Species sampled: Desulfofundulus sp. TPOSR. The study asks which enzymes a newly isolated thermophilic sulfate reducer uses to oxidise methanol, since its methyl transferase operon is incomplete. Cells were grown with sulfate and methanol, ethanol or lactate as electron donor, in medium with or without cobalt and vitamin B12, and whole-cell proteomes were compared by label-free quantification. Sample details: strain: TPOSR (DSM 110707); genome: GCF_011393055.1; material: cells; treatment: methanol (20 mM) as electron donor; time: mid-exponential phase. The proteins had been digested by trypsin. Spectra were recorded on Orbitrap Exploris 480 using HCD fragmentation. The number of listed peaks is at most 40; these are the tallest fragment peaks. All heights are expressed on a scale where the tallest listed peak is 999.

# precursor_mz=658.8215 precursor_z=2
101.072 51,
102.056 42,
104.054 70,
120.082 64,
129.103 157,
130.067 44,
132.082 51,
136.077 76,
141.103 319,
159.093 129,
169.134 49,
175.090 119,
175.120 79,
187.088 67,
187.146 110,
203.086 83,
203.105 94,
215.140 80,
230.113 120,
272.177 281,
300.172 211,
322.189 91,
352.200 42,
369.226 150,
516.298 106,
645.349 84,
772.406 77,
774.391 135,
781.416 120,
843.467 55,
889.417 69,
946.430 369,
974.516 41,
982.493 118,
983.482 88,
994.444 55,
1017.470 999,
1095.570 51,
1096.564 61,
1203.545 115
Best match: IWAGDEEFPPR, probability 0.99
Molecular formula: C61H85N15O18; Monoisotopic mass: 1315.6197 Da; Precursor error: +6.6 ppm; Backbone bonds with an ion: 9 of 10; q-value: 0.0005; Protein match: DUF3786 domain-containing protein (SAMN02745219_00942, A0A1M6DKE7); Observed mass: 1315.628 Da
Labelled peaks:
ion	m/z
y(1)	175.120
y(3)	369.226
y(4)	516.298
y(5)	645.349
y(6)	774.391
y(7)	889.417
y(8)	946.430
y(9)	1017.470
y(10)	1203.545
b(2)	300.172
y(3)-NH3	352.200
a(2)	272.177
immonium E	102.056
immonium F	120.082
immonium W	159.093